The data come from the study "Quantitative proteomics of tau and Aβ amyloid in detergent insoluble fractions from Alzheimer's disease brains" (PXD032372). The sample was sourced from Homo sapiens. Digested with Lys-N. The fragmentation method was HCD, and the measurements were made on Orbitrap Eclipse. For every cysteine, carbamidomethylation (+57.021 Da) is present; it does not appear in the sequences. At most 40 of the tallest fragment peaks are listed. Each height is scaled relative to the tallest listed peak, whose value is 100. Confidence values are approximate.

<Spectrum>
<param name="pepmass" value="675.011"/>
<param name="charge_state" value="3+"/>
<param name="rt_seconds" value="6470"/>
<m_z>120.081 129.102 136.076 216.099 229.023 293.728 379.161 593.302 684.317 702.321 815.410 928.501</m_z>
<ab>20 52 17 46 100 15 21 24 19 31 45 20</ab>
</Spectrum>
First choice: KNMAEQIIQEIYSQIQS (prob. 0.90)
Modified residues: none
Explained intensity: 54%
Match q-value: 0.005
Protein: Transketolase (TKT, P29401)
Position in protein: 264-280
Taxon: Homo sapiens
Peak assignments: 702.321 [b6], 815.410 [b7], 928.501 [b8], 593.302 [b10^2+], 216.099 [y2-H2O], 684.317 [b6-H2O], 379.161 [internal YSQ], 136.076 [imm(Y)]